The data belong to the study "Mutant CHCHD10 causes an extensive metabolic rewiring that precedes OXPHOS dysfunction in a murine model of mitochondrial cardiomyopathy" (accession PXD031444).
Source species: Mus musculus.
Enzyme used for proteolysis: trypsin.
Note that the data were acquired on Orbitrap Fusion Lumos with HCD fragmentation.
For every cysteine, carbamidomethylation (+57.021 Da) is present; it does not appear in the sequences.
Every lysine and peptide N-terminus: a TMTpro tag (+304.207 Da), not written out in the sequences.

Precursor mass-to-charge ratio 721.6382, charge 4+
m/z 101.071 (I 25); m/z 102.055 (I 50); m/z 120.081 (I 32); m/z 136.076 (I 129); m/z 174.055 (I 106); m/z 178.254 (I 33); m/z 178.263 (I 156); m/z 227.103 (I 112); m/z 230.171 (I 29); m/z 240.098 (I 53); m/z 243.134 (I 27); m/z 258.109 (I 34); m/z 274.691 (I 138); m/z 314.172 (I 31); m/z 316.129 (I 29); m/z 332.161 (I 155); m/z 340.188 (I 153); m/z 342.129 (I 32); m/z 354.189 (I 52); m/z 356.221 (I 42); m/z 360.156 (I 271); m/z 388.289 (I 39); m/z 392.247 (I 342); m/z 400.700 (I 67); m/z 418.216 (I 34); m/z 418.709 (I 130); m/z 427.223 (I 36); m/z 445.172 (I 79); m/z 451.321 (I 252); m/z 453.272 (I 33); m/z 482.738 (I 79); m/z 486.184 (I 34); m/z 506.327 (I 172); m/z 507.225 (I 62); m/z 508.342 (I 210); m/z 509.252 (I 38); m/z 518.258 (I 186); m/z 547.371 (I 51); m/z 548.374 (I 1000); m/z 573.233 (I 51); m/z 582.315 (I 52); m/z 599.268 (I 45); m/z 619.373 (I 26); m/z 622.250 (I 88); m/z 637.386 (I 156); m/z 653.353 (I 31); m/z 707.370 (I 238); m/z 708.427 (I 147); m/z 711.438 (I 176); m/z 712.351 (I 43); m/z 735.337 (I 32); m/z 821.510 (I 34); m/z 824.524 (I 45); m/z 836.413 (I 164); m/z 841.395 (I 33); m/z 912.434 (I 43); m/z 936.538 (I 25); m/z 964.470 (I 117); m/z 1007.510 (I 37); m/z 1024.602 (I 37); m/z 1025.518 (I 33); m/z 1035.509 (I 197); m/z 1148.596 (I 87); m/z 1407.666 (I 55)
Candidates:
1. SPW[Dioxidation]EQAIGSDPELLEALYPK (90%)
Mods: dioxidation on W3 | Chemical formula: C119[13C]14H205N25[15N]4O41 | Monoisotopic mass: 2882.5199 Da | Precursor error: +1.3 ppm | Explained intensity: 59% | Bond coverage: 12 of 19 | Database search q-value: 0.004 | Taxon: Mus musculus
Fragment assignments:
101.07: Q immonium
102.06: E immonium
136.08: Y immonium
227.10: int PE
240.10: int EQ-H2O
243.13: int EL
258.11: int EQ
274.69: y2++
314.17: int LEA
316.13: int PW[Dioxidation]
340.19: int PEL
342.13: int DPE
356.22: y3++
392.25: b1
445.17: int PW[Dioxidation]E
451.32: y1
453.27: int PELL
548.37: y2
573.23: int PW[Dioxidation]EQ
582.32: int PELLE
653.35: int PELLEA
707.37: b3
711.44: y3
824.52: y4
836.41: b4
964.47: b5
1007.51: a6
1024.60: y6
1035.51: b6
1148.60: b7
1407.67: b10